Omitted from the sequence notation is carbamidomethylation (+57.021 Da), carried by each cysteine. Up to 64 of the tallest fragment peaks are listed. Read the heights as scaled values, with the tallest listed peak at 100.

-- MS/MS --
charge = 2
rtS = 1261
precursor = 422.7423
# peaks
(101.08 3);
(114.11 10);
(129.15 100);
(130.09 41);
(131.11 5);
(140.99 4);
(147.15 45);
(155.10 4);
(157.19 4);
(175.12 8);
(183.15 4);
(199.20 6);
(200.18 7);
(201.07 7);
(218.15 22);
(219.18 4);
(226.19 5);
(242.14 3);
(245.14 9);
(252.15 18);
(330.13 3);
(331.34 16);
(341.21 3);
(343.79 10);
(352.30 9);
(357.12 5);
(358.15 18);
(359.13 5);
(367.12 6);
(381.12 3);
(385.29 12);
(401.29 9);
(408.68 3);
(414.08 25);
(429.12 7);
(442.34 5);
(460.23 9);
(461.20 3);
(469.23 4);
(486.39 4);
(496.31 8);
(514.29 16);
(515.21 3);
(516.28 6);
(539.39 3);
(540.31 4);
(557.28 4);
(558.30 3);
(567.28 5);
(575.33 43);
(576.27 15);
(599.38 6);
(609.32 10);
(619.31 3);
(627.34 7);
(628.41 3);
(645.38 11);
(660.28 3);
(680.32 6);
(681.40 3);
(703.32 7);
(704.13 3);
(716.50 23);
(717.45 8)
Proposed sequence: unassigned
Precursor neutral mass: 843.470 Da

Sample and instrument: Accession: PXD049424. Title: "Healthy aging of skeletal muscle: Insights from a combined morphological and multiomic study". The specimen is from Homo sapiens. The sample: material: skeletal muscle biopsy; clinical group: healthy (no neuromuscular disorder); extract: whole tissue protein lysate, tryptic digest. Enzymatic digestion was performed using trypsin. Instrument and fragmentation method: Orbitrap Fusion Lumos, HCD. The fragment scans are low resolution (about ±0.5 m/z).